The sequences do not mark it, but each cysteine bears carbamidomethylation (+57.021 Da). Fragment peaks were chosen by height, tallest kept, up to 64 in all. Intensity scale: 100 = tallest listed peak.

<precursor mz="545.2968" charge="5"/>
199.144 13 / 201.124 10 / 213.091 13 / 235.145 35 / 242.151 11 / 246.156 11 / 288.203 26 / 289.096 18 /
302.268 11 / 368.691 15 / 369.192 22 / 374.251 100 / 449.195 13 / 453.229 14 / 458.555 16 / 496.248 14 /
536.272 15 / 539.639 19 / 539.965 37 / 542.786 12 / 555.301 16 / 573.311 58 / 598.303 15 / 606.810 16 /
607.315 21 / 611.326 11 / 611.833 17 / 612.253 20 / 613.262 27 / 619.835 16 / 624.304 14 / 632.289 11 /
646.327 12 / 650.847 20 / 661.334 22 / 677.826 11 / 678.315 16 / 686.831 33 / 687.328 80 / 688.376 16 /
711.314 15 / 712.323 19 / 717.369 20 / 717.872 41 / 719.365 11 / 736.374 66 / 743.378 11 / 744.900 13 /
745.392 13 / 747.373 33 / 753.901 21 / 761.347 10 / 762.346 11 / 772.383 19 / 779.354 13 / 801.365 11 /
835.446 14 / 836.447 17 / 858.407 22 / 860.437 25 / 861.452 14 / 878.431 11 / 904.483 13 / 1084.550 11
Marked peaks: [(235.145, "a2+"), (611.326, "y11-NH3++"), (619.835, "y11++"), (646.327, "y5+"), (650.847, "b11++"), (747.373, "y6+")]
First choice: YVEVKHGRIAM(ox)LAIAGHLTQQNTR (uncertain, 60%)

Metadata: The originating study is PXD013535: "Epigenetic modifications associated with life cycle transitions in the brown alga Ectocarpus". Derived from Ectocarpus siliculosus. Sample details: strain: Ec32; material: histones from isolated nuclei; extract: acid-extracted histones, SDS-PAGE gel band, protease digest. Cleavage enzyme: trypsin. Spectra were acquired by HCD fragmentation; the instrument was Q Exactive HF-X.